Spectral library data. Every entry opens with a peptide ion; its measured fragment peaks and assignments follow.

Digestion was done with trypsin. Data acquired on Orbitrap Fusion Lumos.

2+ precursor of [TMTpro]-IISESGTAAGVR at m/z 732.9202
175.118 725 = y1
226.812 268
226.829 412
230.170 369
232.176 102
305.214 618 = cleaved tag
314.182 258 = y3-NH3
331.208 188 = y3
385.219 229 = y4-NH3
390.303 928 = a1
402.246 219 = y4
417.748 106
418.298 2243 = b1
437.252 151
473.281 109 = y5
478.772 100
487.776 481
496.783 224
523.295 253
531.382 870 = b2
618.414 321 = b3
631.351 296 = y7
710.905 342
717.916 101
718.382 1293 = y8
723.914 533 = precursor-H2O(2+)
729.446 104 = b4-H2O
747.457 720 = b4
834.487 203 = b5
847.425 400 = y9
891.508 195 = b6
934.457 1588 = y10
974.547 171 = b7-H2O
992.559 304 = b7
1029.532 147 = y11-H2O
1045.585 107 = b8-H2O
1047.540 2839 = y11
1063.593 302 = b8
1134.625 303 = b9
1160.628 533
1191.653 417 = b10
1233.664 201
1235.668 815
1265.687 212
1286.668 172
1287.681 237
1290.694 189
1291.699 429
1292.691 863
1303.695 2689
1305.695 3578
1307.706 1486
1309.714 9999
1337.703 409
1338.707 516
Confidence: 99%

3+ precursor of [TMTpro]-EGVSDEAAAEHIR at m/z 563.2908
175.119 1865 = y1
203.066 1571 = internal SD
213.135 547 = y3(2+)
223.155 443
226.811 556
226.827 1842
230.171 500
245.077 1394 = internal DE
267.109 322 = internal EH
288.203 918 = y2
295.677 995
305.216 564 = cleaved tag
313.174 966 = y5(2+)
316.114 445 = internal DEA
332.108 1221 = internal SDE
338.146 546 = internal AEH
339.194 418
348.693 1066 = y6(2+)
384.213 553 = y7(2+)
408.234 1015 = y3-NH3
409.184 545 = internal AAEH
425.262 3571 = y3
434.257 2363 = b1
439.729 548 = y8-H2O(2+)
452.224 626
461.229 496
491.279 9999 = b2
554.304 3154 = y4
572.339 364 = b3-H2O
590.347 7987 = b3
608.319 555 = y5-NH3
625.341 6259 = y5
659.368 894 = b4-H2O
677.378 2345 = b4
679.357 665 = y6-NH3
696.378 7753 = y6
737.416 220
745.444 249
750.395 420 = y7-NH3
758.451 278
767.414 4968 = y7
774.396 421 = b5-H2O
792.405 7294 = b5
803.495 175
805.448 217
878.452 954 = y8-H2O
893.455 336 = a6
896.454 1289 = y8
921.447 2846 = b6
965.473 1001
965.586 529
966.478 1712
968.592 355
969.488 2199
970.602 345
971.500 787
992.488 594 = b7
1011.479 892 = y9
1080.511 302 = y10-H2O
1098.520 893 = y10
1374.761 215
1404.750 211
Confidence: 99%

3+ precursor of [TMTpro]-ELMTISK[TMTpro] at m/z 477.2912
187.144 1030
215.085 319
226.817 1742
226.833 456
230.170 388
239.095 296
240.095 400
269.680 336 = y2(2+)
288.203 356
296.103 386
299.061 213
300.061 393
305.215 517 = cleaved tag
329.198 304
331.209 258
370.122 341
374.237 438
381.213 432
388.288 307
390.218 497
392.246 1586
406.262 407 = a1
423.757 836
430.277 889
434.257 4606 = b1
451.320 3161 = y1
465.617 161
519.344 709 = a2
537.350 474
538.351 9999 = y2
546.339 288
547.341 6938 = b2
586.366 958
588.368 702
633.430 185 = y3-H2O
643.388 3100
650.384 637 = a3
651.437 1500 = y3
657.390 1366
674.398 180
675.399 1261
678.381 4443 = b3
735.395 610
745.259 228
751.437 474 = a4
752.484 406 = y4
756.474 269
761.417 2915 = b4-H2O
778.420 264
779.428 2827 = b4
843.502 514
902.530 284
1156.046 176
1420.233 129
Confidence: 99%

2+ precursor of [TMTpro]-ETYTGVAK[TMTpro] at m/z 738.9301
200.262 609
203.260 581
212.342 569
226.817 9999
226.833 2658
230.170 2094
262.150 806
277.992 523
303.956 605
305.214 1385 = cleaved tag
348.255 739
388.288 722
420.206 664
420.241 1787
434.257 1544 = b1
451.320 3542 = y1
477.024 743
535.304 1008 = b2
548.299 999
549.953 753
582.363 1197
667.377 776
669.393 1184
675.435 842
678.447 1790 = y4
730.880 788
745.371 1056
779.496 965 = y5
783.434 1066
799.417 1081 = b4
809.405 1351
896.441 1119
903.423 766
913.449 821
942.563 1294 = y6
999.036 648
1058.569 1271
1121.702 600
1156.044 1000
1172.648 677
1315.703 2371
1318.657 814
1319.716 2691
1320.673 2950
1321.718 5141
1322.690 5563
Confidence: 99%